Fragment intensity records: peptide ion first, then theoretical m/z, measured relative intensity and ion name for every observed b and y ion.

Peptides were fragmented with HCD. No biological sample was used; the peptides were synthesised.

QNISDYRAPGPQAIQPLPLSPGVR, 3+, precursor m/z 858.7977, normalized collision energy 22
#1 175.119	2% <y1>
#2 243.109	12% <b2>
#3 356.193	11% <b3>
#4 363.219	10% <y7²⁺>
#5 428.262	5% <y4>
#6 443.225	1% <b4>
#7 468.287	13% <y9²⁺>
#8 515.294	4% <y5>
#9 532.317	14% <y10²⁺>
#10 558.252	3% <b5>
#11 588.859	3% <y11²⁺>
#12 600.294	1% <b11²⁺>
#13 664.323	6% <b12²⁺>
#14 699.842	25% <b13²⁺>
#15 725.430	28% <y7>
#16 756.384	28% <b14²⁺>
#17 813.970	12% <y16²⁺>
#18 820.413	57% <b15²⁺>
#19 838.515	2% <y8>
#20 849.489	3% <y17²⁺>
#21 868.939	3% <b16²⁺>
#22 877.416	3% <b7>
#23 925.481	9% <b17²⁺>
#24 927.539	2% <y18²⁺>
#25 935.567	100% <y9>
#26 948.453	8% <b8>
#27 1009.071	6% <y19²⁺>
#28 1063.626	21% <y10>
#29 1066.584	2% <y20²⁺>
#30 1102.528	3% <b10>
#31 1110.100	14% <y21²⁺>
#32 1166.642	9% <y22²⁺>
#33 1176.710	4% <y11>
#34 1398.676	3% <b13>
#35 1511.760	4% <b14>
#36 1639.819	3% <b15>

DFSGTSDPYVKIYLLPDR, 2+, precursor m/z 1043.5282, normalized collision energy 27
#1 175.119	76% <y1>
#2 263.103	18% <b2>
#3 350.135	20% <b3>
#4 387.199	100% <y3>
#5 500.283	49% <y4>
#6 508.204	37% <b5>
#7 613.367	26% <y5>
#8 688.900	42% <y11²⁺>
#9 710.263	28% <b7>
#10 776.430	55% <y6>
#11 889.514	38% <y7>
#12 1017.609	33% <y8>
#13 1069.447	13% <b10>
#14 1376.794	44% <y11>

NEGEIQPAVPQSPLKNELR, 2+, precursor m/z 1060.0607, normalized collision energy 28
#1 175.119	3% <y1>
#2 244.093	7% <b2>
#3 288.203	5% <y2>
#4 301.114	1% <b3>
#5 430.157	22% <b4>
#6 531.289	1% <y4>
#7 543.241	13% <b5>
#8 591.336	3% <y10²⁺>
#9 671.299	21% <b6>
#10 724.915	18% <y13²⁺>
#11 788.944	8% <y14²⁺>
#12 839.389	5% <b8>
#13 845.486	8% <y15²⁺>
#14 869.520	6% <y7>
#15 910.007	1% <y16²⁺>
#16 938.458	36% <b9>
#17 956.552	5% <y8>
#18 1003.039	1% <y18²⁺>
#19 1181.664	100% <y10>
#20 1280.732	8% <y11>
#21 1351.769	3% <y12>
#22 1448.822	47% <y13>
#23 1576.881	7% <y14>

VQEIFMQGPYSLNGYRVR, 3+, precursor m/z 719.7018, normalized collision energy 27
#1 175.119	1% <y1>
#2 228.134	31% <b2>
#3 357.177	23% <b3>
#4 439.254	1% <y7²⁺>
#5 470.261	5% <b4>
#6 612.828	3% <y10²⁺>
#7 617.329	1% <b5>
#8 641.339	21% <y11²⁺>
#9 705.368	18% <y12²⁺>
#10 748.370	1% <b6>
#11 770.888	29% <y13²⁺>
#12 844.422	68% <y14²⁺>
#13 900.964	35% <y15²⁺>
#14 965.486	100% <y16²⁺>
#15 1029.515	4% <y17²⁺>
#16 1030.503	2% <b9>

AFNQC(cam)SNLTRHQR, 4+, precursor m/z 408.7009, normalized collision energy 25
#1 175.119	7% <y1>
#2 219.113	19% <b2>
#3 220.622	1% <y3²⁺>
#4 270.828	3% <y6³⁺>
#5 298.672	2% <y4²⁺>
#6 303.178	2% <y2>
#7 308.842	1% <y7³⁺>
#8 333.156	6% <b3>
#9 337.853	2% <y8³⁺>
#10 349.196	32% <y5²⁺>
#11 391.196	7% <y9³⁺>
#12 405.738	51% <y6²⁺>
#13 433.883	5% <y10³⁺>
#14 440.236	5% <y3>
#15 461.214	22% <b4>
#16 462.760	72% <y7²⁺>
#17 471.897	16% <y11³⁺>
#18 506.276	100% <y8²⁺>
#19 520.920	8% <y12³⁺>
#20 586.291	81% <y9²⁺>
#21 621.245	4% <b5>
#22 650.320	20% <y10²⁺>
#23 707.342	7% <y11²⁺>
#24 822.320	1% <b7>

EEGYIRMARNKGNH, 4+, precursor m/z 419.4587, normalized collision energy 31
#1 156.077	31% <y1>
#2 259.092	1% <b2>
#3 270.120	1% <y2>
#4 327.141	1% <y3>
#5 361.858	11% <y9³⁺>
#6 363.194	1% <y6²⁺>
#7 398.712	1% <y7²⁺>
#8 399.552	43% <y10³⁺>
#9 453.907	15% <y11³⁺>
#10 455.236	2% <y4>
#11 464.233	5% <y8²⁺>
#12 472.914	100% <y12³⁺>
#13 515.928	13% <y13³⁺>
#14 569.279	1% <y5>
#15 598.825	1% <y10²⁺>

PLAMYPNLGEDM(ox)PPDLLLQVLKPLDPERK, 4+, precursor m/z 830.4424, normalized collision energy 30
#1 147.113	2% <y1>
#2 211.144	18% <b2>
#3 282.181	17% <b3>
#4 303.214	2% <y2>
#5 413.222	15% <b4>
#6 427.740	4% <y7²⁺>
#7 529.309	42% <y4>
#8 576.285	42% <b5>
#9 625.375	4% <y16³⁺>
#10 644.336	2% <y5>
#11 657.726	72% <y17³⁺>
#12 673.338	3% <b6>
#13 706.738	8% <y18³⁺>
#14 718.435	5% <y12²⁺>
#15 745.080	3% <y19³⁺>
#16 774.977	3% <y13²⁺>
#17 787.381	22% <b7>
#18 854.473	26% <y7>
#19 889.033	2% <y15²⁺>
#20 900.465	14% <b8>
#21 915.161	12% <y24³⁺>
#22 937.559	32% <y16²⁺>
#23 957.486	6% <b9>
#24 969.516	3% <y25³⁺>
#25 982.568	4% <y8>
#26 986.086	100% <y17²⁺>
#27 1059.603	7% <y18²⁺>
#28 1086.529	5% <b10>
#29 1095.652	4% <y9>
#30 1117.117	5% <y19²⁺>
#31 1181.638	3% <y20²⁺>
#32 1201.556	11% <b11>
#33 1210.149	7% <y21²⁺>
#34 1348.591	9% <b12>

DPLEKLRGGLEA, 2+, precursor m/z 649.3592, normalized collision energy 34
#1 213.087	24% <b2>
#2 219.098	2% <y2>
#3 326.171	18% <b3>
#4 332.182	1% <y3>
#5 422.256	3% <y8²⁺>
#6 426.751	1% <b7²⁺>
#7 446.225	1% <y5>
#8 455.214	10% <b4>
#9 483.772	2% <b9²⁺>
#10 486.777	4% <y9²⁺>
#11 540.314	4% <b10²⁺>
#12 543.319	11% <y10²⁺>
#13 591.846	100% <y11²⁺>
#14 602.326	13% <y6>
#15 604.835	8% <b11²⁺>
#16 696.393	2% <b6>
#17 715.410	30% <y7>
#18 843.505	41% <y8>
#19 852.494	2% <b7>
#20 966.537	1% <b9>
#21 972.547	58% <y9>
#22 1079.621	3% <b10>
#23 1085.631	21% <y10>
#24 1182.684	1% <y11>

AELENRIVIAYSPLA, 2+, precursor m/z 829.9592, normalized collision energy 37
#1 201.087	32% <b2>
#2 203.139	11% <y2>
#3 300.192	28% <y3>
#4 314.171	8% <b3>
#5 387.224	10% <y4>
#6 413.725	11% <b7²⁺>
#7 463.259	15% <b8²⁺>
#8 713.358	35% <b6>
#9 826.442	34% <b7>
#10 925.510	100% <b8>
#11 1038.594	84% <b9>
#12 1109.631	13% <b10>
#13 1359.727	10% <b12>